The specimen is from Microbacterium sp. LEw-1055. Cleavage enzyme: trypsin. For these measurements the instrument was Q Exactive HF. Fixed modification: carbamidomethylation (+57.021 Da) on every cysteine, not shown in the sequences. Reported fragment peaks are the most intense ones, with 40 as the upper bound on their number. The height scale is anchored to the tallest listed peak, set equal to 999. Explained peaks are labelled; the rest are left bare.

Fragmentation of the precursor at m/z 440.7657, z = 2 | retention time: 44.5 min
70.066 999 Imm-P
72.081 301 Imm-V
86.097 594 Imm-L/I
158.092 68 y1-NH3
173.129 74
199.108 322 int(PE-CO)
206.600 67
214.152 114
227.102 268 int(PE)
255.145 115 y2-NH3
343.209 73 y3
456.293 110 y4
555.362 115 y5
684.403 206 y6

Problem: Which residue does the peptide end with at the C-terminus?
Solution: Residue: arginine (R).

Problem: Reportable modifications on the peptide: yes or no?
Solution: The answer is no.

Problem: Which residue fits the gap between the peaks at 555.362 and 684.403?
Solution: The spacing comes out at 129.041. That corresponds to glutamate (E), residue mass 129.043.

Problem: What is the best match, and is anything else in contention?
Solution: VPEVLAPR, 0.99

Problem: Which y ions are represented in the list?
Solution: y3, y4, y5 and y6.